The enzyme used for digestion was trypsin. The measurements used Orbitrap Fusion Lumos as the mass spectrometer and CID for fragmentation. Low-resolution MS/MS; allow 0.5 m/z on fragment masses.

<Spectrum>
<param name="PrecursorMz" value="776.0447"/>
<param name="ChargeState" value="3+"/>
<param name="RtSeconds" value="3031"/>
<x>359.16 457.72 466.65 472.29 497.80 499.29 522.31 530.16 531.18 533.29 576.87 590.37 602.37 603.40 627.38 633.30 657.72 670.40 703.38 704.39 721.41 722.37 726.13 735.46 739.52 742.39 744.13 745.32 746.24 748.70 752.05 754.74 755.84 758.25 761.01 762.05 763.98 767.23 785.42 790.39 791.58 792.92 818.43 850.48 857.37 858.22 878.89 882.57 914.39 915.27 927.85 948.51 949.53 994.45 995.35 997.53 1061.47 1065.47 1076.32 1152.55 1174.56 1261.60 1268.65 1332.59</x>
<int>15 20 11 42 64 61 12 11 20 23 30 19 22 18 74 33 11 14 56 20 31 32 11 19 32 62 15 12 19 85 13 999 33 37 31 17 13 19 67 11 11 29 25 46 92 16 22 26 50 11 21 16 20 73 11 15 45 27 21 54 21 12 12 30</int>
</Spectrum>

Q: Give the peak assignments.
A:
499.29 → y5
627.38 → y7
742.39 → y8
857.37 → y9
994.45 → y10
497.80 → y10 2+
1065.47 → y11
533.29 → y11 2+
1152.55 → y12
576.87 → y12 2+
633.30 → y13 2+
927.85 → y18 2+
472.29 → b2
785.42 → b5
1061.47 → b7
1174.56 → b8
1332.59 → b10
792.92 → b12 2+
850.48 → b13 2+
878.89 → b14 2+
858.22 → y9 isotope
995.35 → y10 isotope

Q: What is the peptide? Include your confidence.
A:
1) (+229.16)-ELPTDM(+15.99)ELSAHDDGAPAGVR (0.99)